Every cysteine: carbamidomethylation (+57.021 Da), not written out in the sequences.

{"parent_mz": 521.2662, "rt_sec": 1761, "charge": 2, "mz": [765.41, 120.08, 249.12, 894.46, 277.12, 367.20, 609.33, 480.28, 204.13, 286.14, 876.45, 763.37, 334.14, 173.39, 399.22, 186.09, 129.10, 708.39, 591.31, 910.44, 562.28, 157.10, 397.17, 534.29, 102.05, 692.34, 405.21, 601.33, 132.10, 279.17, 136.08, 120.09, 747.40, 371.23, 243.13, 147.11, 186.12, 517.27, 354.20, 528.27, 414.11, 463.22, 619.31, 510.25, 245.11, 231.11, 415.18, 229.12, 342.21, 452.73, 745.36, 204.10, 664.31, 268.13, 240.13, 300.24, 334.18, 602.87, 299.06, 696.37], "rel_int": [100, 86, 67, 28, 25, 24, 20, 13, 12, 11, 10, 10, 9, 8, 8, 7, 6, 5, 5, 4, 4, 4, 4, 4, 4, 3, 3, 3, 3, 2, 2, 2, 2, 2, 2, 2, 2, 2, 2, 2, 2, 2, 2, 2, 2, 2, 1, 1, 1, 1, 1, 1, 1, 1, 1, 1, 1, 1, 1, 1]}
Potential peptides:
#1 FEGVELYGK (confidence 0.99)
Mods: none
Elemental formula: C49H72N10O15
Mass error: -0.0 ppm
Intensity explained: 84%
Bond coverage: 8 of 8
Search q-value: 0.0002
Protein match: D-3-phosphoglycerate dehydrogenase (serA, A0A0D8FW32)
Organism: Ferrimicrobium acidiphilum
Neutral mass: 1040.518 Da
Stretches of unproven order: none
Annotation: y1 147.11 | y2 204.13 | y3 367.20 | y4 480.28 | y5 609.33 | y6 708.39 | y7 765.41 | y8 894.46 | b2 277.12 | b3 334.14 | y1-H2O 129.10 | y2-H2O 186.12 | y5-H2O 591.31 | y7-H2O 747.40 | y8-H2O 876.45 | a2 249.12 | GV internal 157.10 | VE internal 229.12 | EL internal 243.13 | EGV-H2O internal 268.13 | EGV internal 286.14 | LYG internal 334.18 | GVEL internal 399.22 | EGVE internal 415.18 | ELYG internal 463.22 | imm E 102.05 | imm F 120.08 | imm Y 136.08

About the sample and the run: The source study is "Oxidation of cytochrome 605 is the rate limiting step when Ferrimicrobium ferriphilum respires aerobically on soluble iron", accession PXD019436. Organism(s): Ferrimicrobium acidiphilum DSM 19497. Cells lysed in 1% SDS with sonication, reduced with TCEP, alkylated with iodoacetamide, chloroform-methanol precipitated, trypsin digested, SepPak cleaned, basic reverse phase fractionated into 12 fractions; nano C18 LC on Orbitrap Fusion, DDA HCD. Sample conditions: run type: fraction series; strain: DSM 19497; material: cells; fraction: basic reverse phase fraction 07. Enzymatic digestion was performed using trypsin. MS/MS on Orbitrap Fusion, fragmentation by HCD.